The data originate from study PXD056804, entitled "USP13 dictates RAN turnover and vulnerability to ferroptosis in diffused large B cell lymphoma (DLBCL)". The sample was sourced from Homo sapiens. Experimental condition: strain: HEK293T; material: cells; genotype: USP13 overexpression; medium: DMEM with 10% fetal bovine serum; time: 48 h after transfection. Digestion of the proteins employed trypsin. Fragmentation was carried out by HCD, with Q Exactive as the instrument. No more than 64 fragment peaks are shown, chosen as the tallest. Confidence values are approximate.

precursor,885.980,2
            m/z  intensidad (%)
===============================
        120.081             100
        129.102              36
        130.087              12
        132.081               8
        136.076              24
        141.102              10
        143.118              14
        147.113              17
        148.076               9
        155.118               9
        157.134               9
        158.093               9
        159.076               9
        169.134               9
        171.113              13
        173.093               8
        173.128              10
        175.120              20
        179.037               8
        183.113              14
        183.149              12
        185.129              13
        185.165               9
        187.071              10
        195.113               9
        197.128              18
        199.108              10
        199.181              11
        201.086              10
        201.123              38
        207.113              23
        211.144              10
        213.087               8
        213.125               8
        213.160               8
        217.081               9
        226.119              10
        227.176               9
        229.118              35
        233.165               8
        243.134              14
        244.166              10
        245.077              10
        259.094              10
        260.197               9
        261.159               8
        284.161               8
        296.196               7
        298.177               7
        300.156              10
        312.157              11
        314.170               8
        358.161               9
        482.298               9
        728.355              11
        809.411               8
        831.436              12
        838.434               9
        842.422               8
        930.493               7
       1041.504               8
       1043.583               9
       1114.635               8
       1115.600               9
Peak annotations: 260.197 (y2 +KL), 831.436 (y7), 1043.583 (y9 +LV), 1114.635 (y10 +A), 229.118 (b2 +DL), 300.156 (b3 +A), 728.355 (b7), 201.123 (a2)
Assignment: DLADELALVDVIEDKL
Probability correct: 55%
Other contenders: anything else (confidence 45%)
Observed mass: 1769.945 Da